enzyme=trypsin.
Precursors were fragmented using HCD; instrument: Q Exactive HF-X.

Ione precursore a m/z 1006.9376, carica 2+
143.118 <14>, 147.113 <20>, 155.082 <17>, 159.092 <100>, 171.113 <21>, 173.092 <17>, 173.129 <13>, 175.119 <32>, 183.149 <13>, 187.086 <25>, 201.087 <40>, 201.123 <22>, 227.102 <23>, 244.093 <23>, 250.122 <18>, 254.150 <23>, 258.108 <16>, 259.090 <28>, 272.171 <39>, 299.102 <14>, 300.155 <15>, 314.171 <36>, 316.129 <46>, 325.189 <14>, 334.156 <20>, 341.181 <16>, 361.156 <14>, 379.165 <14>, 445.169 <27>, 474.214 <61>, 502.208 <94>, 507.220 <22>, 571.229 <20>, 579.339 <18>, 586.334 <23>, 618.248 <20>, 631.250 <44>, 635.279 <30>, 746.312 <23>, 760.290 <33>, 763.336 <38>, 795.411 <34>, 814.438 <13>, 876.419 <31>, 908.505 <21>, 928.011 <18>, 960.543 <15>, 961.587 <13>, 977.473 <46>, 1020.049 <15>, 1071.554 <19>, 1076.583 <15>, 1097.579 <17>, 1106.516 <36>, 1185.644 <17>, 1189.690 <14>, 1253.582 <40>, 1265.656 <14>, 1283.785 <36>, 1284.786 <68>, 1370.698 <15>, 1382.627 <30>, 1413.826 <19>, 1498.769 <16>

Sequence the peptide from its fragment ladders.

In neutral form, the 2+ precursor at m/z 1006.9376 has a mass of 2011.861 Da.

y ladder, read from the C-terminal end, beginning with water plus a proton (19.018):
y1 147.113: +128.095 = K
y2 250.122: +103.009 = C
y3 379.165: +129.043 = E
y4 507.220: +128.055 = Q
y5 635.279: +128.059 = Q
y6 763.336: +128.057 = Q
y7 876.419: +113.083 = L/I
y8 977.473: +101.054 = T
y9 1106.516: +129.043 = E
y10 1253.582: +147.066 = F
y11 1382.627: +129.045 = E
Step from the final y ion to the whole peptide (MH+): 630.24 = an unread stretch

b series read N-terminus first; origin at a proton (1.007):
b(n) 316.129: +315.122 = possibly E + W
b(n) 502.208: +186.079 = W
b(n) 631.250: +129.042 = E
b(n) 760.290: +129.040 = E

So far the sequence reads [315.122 Da]WEEFETLQQQECK, with masses in place of the unread parts. Mass does not tell L from I, so L stands for either.

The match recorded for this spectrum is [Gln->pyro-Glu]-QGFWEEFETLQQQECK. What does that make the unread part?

- [Gln->pyro-Glu]-QGF: calculated 315.122, observed 315.122
Peptide mass: 2011.862 Da (calculated).

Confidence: 99%
Fragment ions: 147.113 (y1+), 250.122 (y2+), 379.165 (y3+), 507.220 (y4+), 635.279 (y5+), 763.336 (y6+), 876.419 (y7+), 977.473 (y8+), 1106.516 (y9+), 1253.582 (y10+), 1382.627 (y11+), 316.129 (b3+), 502.208 (b4+), 631.250 (b5+), 760.290 (b6+), 361.156 (y3-H2O+), 618.248 (y5-NH3+), 746.312 (y6-NH3+), 299.102 (b3-NH3+), 474.214 (a4+), 258.108 (int(QE)), 259.090 (int(EE)), 334.156 (int(FW)), 445.169 (int(WEE)), 159.092 (immonium W)